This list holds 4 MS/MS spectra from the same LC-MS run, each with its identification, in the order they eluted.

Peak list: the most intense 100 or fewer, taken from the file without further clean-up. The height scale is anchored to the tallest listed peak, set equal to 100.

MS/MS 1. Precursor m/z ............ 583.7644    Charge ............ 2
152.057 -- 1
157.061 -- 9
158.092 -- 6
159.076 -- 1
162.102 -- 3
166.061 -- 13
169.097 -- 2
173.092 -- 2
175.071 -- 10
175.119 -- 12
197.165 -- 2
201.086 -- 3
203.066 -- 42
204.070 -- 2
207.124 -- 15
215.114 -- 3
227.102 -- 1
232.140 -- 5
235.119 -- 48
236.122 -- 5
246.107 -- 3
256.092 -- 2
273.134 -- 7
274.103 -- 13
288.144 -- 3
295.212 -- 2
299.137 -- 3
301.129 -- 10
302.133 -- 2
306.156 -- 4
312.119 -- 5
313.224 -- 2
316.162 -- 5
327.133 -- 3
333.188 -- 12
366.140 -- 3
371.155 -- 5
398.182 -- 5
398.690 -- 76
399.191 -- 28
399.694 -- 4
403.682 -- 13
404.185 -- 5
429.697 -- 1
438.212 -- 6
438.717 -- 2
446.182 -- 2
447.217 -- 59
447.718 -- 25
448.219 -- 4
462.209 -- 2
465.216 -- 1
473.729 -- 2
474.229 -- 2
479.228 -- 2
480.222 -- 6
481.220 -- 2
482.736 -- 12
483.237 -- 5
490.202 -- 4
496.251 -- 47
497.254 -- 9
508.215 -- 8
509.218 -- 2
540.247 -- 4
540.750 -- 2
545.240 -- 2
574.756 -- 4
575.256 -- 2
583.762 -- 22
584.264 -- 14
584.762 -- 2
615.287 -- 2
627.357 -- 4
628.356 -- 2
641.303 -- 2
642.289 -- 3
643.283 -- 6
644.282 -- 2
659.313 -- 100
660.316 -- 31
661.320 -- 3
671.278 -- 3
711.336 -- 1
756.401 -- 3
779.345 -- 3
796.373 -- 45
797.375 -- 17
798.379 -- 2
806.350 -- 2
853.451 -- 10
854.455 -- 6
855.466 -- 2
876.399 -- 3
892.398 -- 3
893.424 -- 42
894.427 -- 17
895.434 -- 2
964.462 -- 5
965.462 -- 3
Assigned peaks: y(1) (175.119); y(2) (232.140); y(3) (333.188); y(4) (496.251); y(5) (659.313); y(6) (796.373); y(6) 2+ (398.690); y(7) (893.424); y(7) 2+ (447.217); y(8) (964.462); y(8) 2+ (482.736); y(9) 2+ (540.247); b(2) (203.066); b(3) (274.103); b(4) (371.155); b(5) (508.215); b(6) (671.278); y(1)-NH3 (158.092); y(2)-NH3 (215.114); y(3)-NH3 (316.162); y(4)-NH3 (479.228); y(5)-H2O (641.303); y(5)-NH3 (642.289); y(6)-NH3 (779.345); y(7)-NH3 (876.399); y(7)-H2O 2+ (438.212); y(8)-H2O 2+ (473.729); b(3)-H2O (256.092); b(5)-H2O (490.202); a(2) (175.071); a(3) (246.107); a(5) (480.222); a(6) (643.283); prec-H2O 2+ (574.756); prec 2+ (583.762); int(TG) (159.076); int(AP) (169.097); int(PH-CO) (207.124); int(PH) (235.119); int(HY-CO) (273.134); int(YY-CO) (299.137); int(HY) (301.129); int(APH) (306.156); int(YY) (327.133); int(PHY) (398.182); b(2) isotope (204.070); int(PH) isotope (236.122); int(HY) isotope (302.133); y(6) 2+ isotope (399.191); y(6) 2+ 2nd isotope (399.694); y(7)-H2O 2+ isotope (438.717); y(7) 2+ isotope (447.718); y(7) 2+ 2nd isotope (448.219); y(8)-H2O 2+ isotope (474.229); y(8) 2+ isotope (483.237); y(4) isotope (497.254); b(5) isotope (509.218); y(9) 2+ isotope (540.750); prec-H2O 2+ isotope (575.256); prec 2+ isotope (584.264); prec 2+ 2nd isotope (584.762); a(6) isotope (644.282); y(5) isotope (660.316); y(5) 2nd isotope (661.320); y(6) isotope (797.375); y(6) 2nd isotope (798.379); y(7) isotope (894.427); y(7) 2nd isotope (895.434); y(8) isotope (965.462)
Peptide candidates:
#1 SDAPHYYTGR [0.99]

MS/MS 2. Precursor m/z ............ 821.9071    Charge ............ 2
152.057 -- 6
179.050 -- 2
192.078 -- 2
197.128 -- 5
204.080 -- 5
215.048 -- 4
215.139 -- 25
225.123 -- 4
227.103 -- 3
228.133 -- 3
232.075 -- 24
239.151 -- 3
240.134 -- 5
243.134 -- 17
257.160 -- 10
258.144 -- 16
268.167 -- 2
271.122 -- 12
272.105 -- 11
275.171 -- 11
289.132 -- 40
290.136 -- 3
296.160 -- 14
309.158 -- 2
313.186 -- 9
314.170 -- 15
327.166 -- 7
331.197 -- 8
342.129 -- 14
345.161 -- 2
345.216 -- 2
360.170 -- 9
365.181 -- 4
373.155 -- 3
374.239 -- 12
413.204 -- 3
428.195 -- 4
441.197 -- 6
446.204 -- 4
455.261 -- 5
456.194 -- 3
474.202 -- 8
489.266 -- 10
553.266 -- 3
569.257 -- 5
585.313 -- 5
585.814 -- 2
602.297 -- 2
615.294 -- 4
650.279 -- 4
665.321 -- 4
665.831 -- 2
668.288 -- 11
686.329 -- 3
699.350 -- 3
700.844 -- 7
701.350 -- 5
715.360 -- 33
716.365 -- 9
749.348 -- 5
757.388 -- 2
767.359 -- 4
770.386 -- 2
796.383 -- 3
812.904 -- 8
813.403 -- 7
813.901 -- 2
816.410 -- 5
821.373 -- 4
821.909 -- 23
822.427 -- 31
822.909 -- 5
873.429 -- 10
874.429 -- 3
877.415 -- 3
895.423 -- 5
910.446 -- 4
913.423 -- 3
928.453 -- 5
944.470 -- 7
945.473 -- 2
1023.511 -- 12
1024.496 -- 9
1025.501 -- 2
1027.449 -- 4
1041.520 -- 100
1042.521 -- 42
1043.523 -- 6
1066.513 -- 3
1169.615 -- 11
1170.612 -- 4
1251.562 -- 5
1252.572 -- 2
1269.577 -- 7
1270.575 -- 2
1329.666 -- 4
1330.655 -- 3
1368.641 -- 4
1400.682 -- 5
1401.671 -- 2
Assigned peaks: y(2) (275.171); y(3) (374.239); y(4) (489.266); y(6) (715.360); y(7) (816.410); y(8) (873.429); y(9) (944.470); y(10) (1041.520); y(11) (1169.615); y(11) 2+ (585.313); y(12) 2+ (665.321); y(13) (1400.682); y(13) 2+ (700.844); y(14) 2+ (757.388); b(2) (243.134); b(3) (314.170); b(4) (474.202); b(5) (602.297); b(6) (699.350); b(7) (770.386); b(9) (928.453); b(12) (1269.577); b(13) (1368.641); y(2)-H2O (257.160); y(2)-NH3 (258.144); y(10)-H2O (1023.511); y(10)-NH3 (1024.496); b(2)-H2O (225.123); b(3)-H2O (296.160); b(4)-H2O (456.194); b(9)-H2O (910.446); b(12)-H2O (1251.562); a(2) (215.139); a(4) (446.204); prec-H2O 2+ (812.904); prec 2+ (821.909); int(AC(+57.02)-CO) (204.080); int(PE) (227.103); int(VQ) (228.133); int(AC(+57.02)) (232.075); int(C(+57.02)K) (289.132); int(PAGT) (327.166); int(PED) (342.129); int(IAC(+57.02)) (345.161); int(AC(+57.02)K) (360.170); int(PEDV) (441.197); int(PEDVQ) (569.257); int(C(+57.02)K) isotope (290.136); y(11) 2+ isotope (585.814); y(13) 2+ isotope (701.350); y(6) isotope (716.365); prec-H2O 2+ isotope (813.403); prec-H2O 2+ 2nd isotope (813.901); y(8) isotope (874.429); y(9) isotope (945.473); y(10)-NH3 isotope (1025.501); y(10) isotope (1042.521); y(10) 2nd isotope (1043.523); y(11) isotope (1170.612); b(12)-H2O isotope (1252.572); b(12) isotope (1270.575)
Peptide candidates:
#1 EIAC(+57.02)KPAGTPEDVQK [0.99]

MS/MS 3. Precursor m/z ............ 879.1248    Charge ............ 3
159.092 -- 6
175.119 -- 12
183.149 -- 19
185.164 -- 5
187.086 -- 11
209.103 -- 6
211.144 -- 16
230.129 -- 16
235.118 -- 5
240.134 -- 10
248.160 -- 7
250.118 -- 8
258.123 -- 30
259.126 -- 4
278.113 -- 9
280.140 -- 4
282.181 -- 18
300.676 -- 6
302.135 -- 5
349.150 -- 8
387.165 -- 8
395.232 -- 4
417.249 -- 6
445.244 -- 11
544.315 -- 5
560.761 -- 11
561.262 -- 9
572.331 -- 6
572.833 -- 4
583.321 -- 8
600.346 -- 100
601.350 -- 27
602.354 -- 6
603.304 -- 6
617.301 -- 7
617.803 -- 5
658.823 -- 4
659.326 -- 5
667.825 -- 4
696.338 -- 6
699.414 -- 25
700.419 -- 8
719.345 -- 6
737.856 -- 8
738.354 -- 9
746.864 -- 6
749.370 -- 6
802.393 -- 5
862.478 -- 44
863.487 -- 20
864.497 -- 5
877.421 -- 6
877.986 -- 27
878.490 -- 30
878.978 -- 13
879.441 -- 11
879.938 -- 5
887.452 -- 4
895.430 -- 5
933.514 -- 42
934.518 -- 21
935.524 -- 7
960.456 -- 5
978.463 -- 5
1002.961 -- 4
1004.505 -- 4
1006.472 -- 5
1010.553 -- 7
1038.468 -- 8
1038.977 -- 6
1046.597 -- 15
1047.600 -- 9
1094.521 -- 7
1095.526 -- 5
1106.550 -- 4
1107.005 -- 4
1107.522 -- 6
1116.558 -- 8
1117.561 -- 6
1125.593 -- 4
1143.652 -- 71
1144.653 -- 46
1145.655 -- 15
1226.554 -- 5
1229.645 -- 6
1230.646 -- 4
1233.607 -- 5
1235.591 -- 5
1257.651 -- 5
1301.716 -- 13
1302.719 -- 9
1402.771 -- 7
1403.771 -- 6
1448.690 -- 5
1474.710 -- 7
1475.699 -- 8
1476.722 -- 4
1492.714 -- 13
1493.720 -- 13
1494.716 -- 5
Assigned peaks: y(1) (175.119); y(6) (600.346); y(6) 2+ (300.676); y(7) (699.414); y(8) (862.478); y(9) (933.514); y(10) (1046.597); y(11) (1143.652); y(11) 2+ (572.331); y(13) (1301.716); y(14) (1402.771); b(2) (258.123); b(3) (387.165); b(6) (749.370); b(7) (877.421); b(8) (1006.472); b(9) 2+ (560.761); b(10) (1233.607); b(10) 2+ (617.301); b(11) 2+ (667.825); b(12) 2+ (696.338); b(13) (1492.714); b(13) 2+ (746.864); b(16) 2+ (887.452); y(6)-NH3 (583.321); b(11)-H2O 2+ (658.823); b(13)-H2O (1474.710); b(13)-NH3 (1475.699); b(13)-H2O 2+ (737.856); b(13)-NH3 2+ (738.354); b(17)-NH3 2+ (960.456); a(2) (230.129); int(PL-CO) (183.149); int(PL) (211.144); int(PH) (235.118); int(PLA) (282.181); int(PLAY) (445.244); int(PLAYV) (544.315); int(PHQENL) (719.345); imm. W (159.092); b(2) isotope (259.126); b(9) 2+ isotope (561.262); y(11) 2+ isotope (572.833); y(6) isotope (601.350); y(6) 2nd isotope (602.354); b(10) 2+ isotope (617.803); b(11)-H2O 2+ isotope (659.326); y(7) isotope (700.419); y(8) isotope (863.487); y(8) 2nd isotope (864.497); y(9) isotope (934.518); y(9) 2nd isotope (935.524); y(10) isotope (1047.600); y(11) isotope (1144.653); y(11) 2nd isotope (1145.655); y(13) isotope (1302.719); y(14) isotope (1403.771); b(13) isotope (1493.720); b(13) 2nd isotope (1494.716)
Peptide candidates:
#1 AWEKPHQENLTGTPLAYVPAGSLR [0.99]

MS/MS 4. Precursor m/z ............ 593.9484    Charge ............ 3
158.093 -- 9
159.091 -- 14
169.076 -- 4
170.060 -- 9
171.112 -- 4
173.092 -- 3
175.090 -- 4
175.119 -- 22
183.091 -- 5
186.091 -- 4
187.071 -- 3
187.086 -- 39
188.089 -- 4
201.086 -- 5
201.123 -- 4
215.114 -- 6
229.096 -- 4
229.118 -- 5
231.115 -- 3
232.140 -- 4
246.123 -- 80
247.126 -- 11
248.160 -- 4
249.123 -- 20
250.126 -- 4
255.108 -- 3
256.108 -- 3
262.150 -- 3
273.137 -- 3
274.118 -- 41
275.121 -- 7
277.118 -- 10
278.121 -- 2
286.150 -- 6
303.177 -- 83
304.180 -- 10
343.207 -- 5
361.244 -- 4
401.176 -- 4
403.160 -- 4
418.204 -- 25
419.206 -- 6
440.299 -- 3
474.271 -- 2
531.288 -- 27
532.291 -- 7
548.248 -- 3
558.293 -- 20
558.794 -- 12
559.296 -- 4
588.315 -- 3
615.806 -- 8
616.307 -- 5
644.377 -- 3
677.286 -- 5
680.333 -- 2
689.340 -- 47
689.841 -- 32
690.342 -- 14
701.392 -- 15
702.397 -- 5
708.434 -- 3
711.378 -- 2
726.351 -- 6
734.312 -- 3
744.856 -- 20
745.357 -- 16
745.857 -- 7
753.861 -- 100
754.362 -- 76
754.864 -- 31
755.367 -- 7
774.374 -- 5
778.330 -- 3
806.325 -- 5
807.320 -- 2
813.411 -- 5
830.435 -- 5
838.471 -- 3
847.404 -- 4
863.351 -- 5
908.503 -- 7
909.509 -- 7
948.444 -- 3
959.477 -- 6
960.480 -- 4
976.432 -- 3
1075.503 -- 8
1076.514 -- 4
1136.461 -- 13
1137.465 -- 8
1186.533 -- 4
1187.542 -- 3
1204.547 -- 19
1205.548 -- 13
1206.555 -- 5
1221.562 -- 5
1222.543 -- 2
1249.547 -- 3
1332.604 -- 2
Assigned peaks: y(1) (175.119); y(2) (232.140); y(3) (303.177); y(4) (418.204); y(5) (531.288); y(6) (644.377); y(7) (701.392); y(8) (830.435); y(9) (959.477); y(10) 2+ (558.293); y(11) 2+ (615.806); y(12) 2+ (689.340); y(13) 2+ (753.861); b(2) (274.118); b(3) (403.160); b(9) (1136.461); b(10) (1249.547); y(1)-NH3 (158.093); y(2)-NH3 (215.114); y(3)-NH3 (286.150); y(4)-NH3 (401.176); y(8)-NH3 (813.411); y(12)-H2O 2+ (680.333); y(13)-H2O 2+ (744.856); b(2)-H2O (256.108); a(2) (246.123); int(GI) (171.112); int(EG) (187.071); int(LD-CO) (201.123); int(LD) (229.118); int(EF-CO) (249.123); int(EF) (277.118); int(FDR) (419.206); int(EFDR) (548.248); imm. W (159.091); a(2) isotope (247.126); int(EF-CO) isotope (250.126); b(2) isotope (275.121); int(EF) isotope (278.121); y(3) isotope (304.180); y(5) isotope (532.291); y(10) 2+ isotope (558.794); y(10) 2+ 2nd isotope (559.296); y(11) 2+ isotope (616.307); y(12) 2+ isotope (689.841); y(12) 2+ 2nd isotope (690.342); y(7) isotope (702.397); y(13)-H2O 2+ isotope (745.357); y(13)-H2O 2+ 2nd isotope (745.857); y(13) 2+ isotope (754.362); y(13) 2+ 2nd isotope (754.864); y(13) 2+ 3rd isotope (755.367); y(9) isotope (960.480); b(9) isotope (1137.465)
Peptide candidates:
#1 SWEFDREEGILDAGR [0.99]

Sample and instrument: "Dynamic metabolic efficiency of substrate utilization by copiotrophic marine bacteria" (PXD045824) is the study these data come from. Species listed for the study: Alteromonas macleodii and Ruegeria pomeroyi DSS-3. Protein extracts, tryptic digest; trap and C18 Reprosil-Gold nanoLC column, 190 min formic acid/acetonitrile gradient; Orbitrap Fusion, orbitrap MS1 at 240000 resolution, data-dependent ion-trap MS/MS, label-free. Experimental condition: strain: DSS-3; material: cells; medium: glucose + acetate. The protease here was trypsin. The measurements were made on Orbitrap Fusion.